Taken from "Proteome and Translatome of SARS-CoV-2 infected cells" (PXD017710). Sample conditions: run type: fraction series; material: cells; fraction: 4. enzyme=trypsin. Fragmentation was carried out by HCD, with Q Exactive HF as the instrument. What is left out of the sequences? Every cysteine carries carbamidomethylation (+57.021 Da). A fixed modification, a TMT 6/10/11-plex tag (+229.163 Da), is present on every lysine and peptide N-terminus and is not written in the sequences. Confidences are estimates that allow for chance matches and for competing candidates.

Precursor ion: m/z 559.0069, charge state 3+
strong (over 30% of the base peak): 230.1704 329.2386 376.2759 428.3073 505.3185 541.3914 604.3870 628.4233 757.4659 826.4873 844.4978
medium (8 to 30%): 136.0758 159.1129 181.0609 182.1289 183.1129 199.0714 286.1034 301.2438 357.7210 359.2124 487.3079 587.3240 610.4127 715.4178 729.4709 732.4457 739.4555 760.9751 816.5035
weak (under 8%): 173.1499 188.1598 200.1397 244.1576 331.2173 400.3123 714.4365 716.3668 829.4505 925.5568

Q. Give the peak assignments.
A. 376.2759 -> y1 | 505.3185 -> y2 | 604.3870 -> y3 | 732.4457 -> y4 | 329.2386 -> b1 | 428.3073 -> b2 | 541.3914 -> b3 | 628.4233 -> b4 | 757.4659 -> b5 | 844.4978 -> b6 | 487.3079 -> y2-H2O | 244.1576 -> y2-H2O 2+ | 714.4365 -> y4-H2O | 715.4178 -> y4-NH3 | 357.7210 -> y4-H2O 2+ | 610.4127 -> b4-H2O | 739.4555 -> b5-H2O | 826.4873 -> b6-H2O | 925.5568 -> b7-H2O | 301.2438 -> a1 | 400.3123 -> a2 | 729.4709 -> a5 | 816.5035 -> a6 | 230.1704 -> tag ion

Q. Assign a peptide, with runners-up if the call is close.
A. VVLSESVQVEK - 99%

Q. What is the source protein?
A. Periplakin (PPL, O60437), residues 1499 to 1509.

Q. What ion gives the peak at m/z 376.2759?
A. The peak at m/z 376.2759 is y1: the last residue (K), charge 1+.

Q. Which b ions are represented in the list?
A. b1, b2, b3, b4, b5 and b6.